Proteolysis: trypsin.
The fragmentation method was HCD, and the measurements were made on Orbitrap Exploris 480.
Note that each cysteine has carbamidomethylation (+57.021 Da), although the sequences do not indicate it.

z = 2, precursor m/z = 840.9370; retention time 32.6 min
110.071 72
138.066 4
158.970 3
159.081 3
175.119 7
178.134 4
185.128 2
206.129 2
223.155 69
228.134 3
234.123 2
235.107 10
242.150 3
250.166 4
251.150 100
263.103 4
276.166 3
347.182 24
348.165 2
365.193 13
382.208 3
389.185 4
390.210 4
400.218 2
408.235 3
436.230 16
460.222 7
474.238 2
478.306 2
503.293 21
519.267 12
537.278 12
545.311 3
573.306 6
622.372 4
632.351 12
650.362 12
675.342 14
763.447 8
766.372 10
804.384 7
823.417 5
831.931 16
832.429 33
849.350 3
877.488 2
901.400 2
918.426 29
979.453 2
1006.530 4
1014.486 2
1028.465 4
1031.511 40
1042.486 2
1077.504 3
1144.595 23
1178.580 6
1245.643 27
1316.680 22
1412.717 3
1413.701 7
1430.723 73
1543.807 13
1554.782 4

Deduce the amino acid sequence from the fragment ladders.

Precursor m/z 840.9370 at 2+ works out to 1679.859 Da neutral mass.

y ladder, read from the C-terminal end, beginning with water plus a proton (19.018):
y1 175.119: +156.101 = R
y2 276.166: +101.047 = T
y3 390.210: +114.044 = N
y4 503.293: +113.083 = L/I
y6 675.342: +172.049 = a gap (could be D + G, in either order)
y7 804.384: +129.042 = E
y8 918.426: +114.042 = N
y9 1031.511: +113.085 = L/I
y10 1144.595: +113.084 = L/I
y11 1245.643: +101.048 = T
y12 1316.680: +71.037 = A
y13 1430.723: +114.043 = N
y14 1543.807: +113.084 = L/I
Step from the final y ion to the whole peptide (MH+): 137.06 = H

b ions in order from the N-terminus, measured from a proton (1.007):
b2 251.150: +250.143 = a gap (could be H + L/I, in either order)
b3 365.193: +114.043 = N
b4 436.230: +71.037 = A
b5 537.278: +101.048 = T
b6 650.362: +113.084 = L/I
b7 763.447: +113.085 = L/I
b8 877.488: +114.041 = N
b9 1006.530: +129.042 = E
b11 1178.580: +172.050 = a gap (could be D + G, in either order)

So far the sequence reads HLNATLLNE{172.050}LNTR, with masses in place of the unread parts. I and L are not distinguished.

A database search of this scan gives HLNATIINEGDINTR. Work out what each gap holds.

- GD: calculated 172.048, observed 172.050
Total: 1679.859 Da calculated, 1679.859 Da from the precursor.

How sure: confident, 99%
Peak labels:
y1+: 175.119
y2+: 276.166
y3+: 390.210
y4+: 503.293
y6+: 675.342
y7+: 804.384
y8+: 918.426
y9+: 1031.511
y10+: 1144.595
y11+: 1245.643
y12+: 1316.680
y13+: 1430.723
y14+: 1543.807
b2+: 251.150
b3+: 365.193
b4+: 436.230
b5+: 537.278
b6+: 650.362
b7+: 763.447
b8+: 877.488
b9+: 1006.530
b11+: 1178.580
y8-NH3+: 901.400
y9-NH3+: 1014.486
y13-H2O+: 1412.717
y13-NH3+: 1413.701
b3-H2O+: 347.182
b3-NH3+: 348.165
b5-H2O+: 519.267
b6-H2O+: 632.351
a2+: 223.155
a4+: 408.235
prec-H2O++: 831.931
prec-NH3++: 832.429
int(LN): 228.134
int(LNAT): 400.218
H immonium: 110.071